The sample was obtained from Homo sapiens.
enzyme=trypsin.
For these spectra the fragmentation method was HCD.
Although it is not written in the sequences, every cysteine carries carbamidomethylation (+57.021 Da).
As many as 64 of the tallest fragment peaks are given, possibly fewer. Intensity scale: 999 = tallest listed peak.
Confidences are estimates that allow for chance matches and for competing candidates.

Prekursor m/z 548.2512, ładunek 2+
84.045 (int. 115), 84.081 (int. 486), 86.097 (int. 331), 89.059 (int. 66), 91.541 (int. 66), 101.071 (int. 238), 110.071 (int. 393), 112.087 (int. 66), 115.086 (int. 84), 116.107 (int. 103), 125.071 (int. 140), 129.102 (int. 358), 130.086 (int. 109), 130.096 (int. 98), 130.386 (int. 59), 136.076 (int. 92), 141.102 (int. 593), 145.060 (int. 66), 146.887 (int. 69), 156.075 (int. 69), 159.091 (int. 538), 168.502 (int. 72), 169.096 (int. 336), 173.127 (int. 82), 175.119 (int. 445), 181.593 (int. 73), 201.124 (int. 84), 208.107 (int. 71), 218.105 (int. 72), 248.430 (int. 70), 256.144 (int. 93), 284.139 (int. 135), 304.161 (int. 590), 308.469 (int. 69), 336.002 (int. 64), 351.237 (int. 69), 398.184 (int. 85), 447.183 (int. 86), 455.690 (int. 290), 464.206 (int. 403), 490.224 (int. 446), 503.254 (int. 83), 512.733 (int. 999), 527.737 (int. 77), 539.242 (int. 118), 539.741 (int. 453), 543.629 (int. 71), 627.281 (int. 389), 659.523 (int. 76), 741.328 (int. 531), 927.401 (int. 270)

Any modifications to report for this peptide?
No modifications to list.

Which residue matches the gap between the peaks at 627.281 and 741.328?
The step is 114.047; asparagine (N) has residue mass 114.043 and matches it.

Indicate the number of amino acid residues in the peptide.
Residue count: 9.

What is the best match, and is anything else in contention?
1. APWNHGEER | 99%

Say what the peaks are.
512.733: y8++; 141.102: a2; 304.161: y2; 159.091: imm W; 741.328: y6; 539.741: parent-NH3++; 490.224: y4; 175.119: y1; 464.206: y7++; 110.071: imm H; 627.281: y5; 169.096: b2; 455.690: y7-NH3++; 927.401: y7; 284.139: internal PW; 539.242: parent-H2O++; 84.045: imm E-H2O; 256.144: internal PW-CO; 398.184: internal PWN; 112.087: imm R-NH3

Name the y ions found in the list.
y1, y2, y4, y5, y6, y7 and y8.

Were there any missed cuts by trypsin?
Missed sites: 0.